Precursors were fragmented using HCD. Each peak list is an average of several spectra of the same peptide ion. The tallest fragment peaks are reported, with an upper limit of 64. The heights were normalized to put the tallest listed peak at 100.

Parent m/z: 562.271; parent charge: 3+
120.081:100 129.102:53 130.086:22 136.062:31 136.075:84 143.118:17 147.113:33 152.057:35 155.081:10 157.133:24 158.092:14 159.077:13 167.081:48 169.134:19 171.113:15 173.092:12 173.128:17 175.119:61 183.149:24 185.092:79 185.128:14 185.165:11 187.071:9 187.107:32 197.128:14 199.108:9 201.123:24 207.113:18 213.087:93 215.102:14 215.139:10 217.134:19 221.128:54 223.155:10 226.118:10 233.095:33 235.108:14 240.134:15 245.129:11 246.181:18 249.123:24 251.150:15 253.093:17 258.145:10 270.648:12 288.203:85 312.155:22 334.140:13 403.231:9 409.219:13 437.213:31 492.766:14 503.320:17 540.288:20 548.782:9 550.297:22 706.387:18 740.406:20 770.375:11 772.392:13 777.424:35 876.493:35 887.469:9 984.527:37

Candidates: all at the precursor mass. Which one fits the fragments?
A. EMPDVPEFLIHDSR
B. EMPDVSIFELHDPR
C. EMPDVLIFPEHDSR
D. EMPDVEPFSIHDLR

D, which is EMPDVEPFSIHDLR. Matching b and y ions: 3 for A, 1 for B, 1 for C and 9 for D.

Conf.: 99%
Peaks accounted for: 120.081 = imm. F, 288.203 = y2, 175.119 = y1, 984.527 = y8, 233.095 = a2, 312.155 = int. PDV, 740.406 = y6, 540.288 = y4, 492.766 = y8(2+), 158.092 = y1-NH3, 270.648 = y4(2+), 887.469 = y7, 403.231 = y3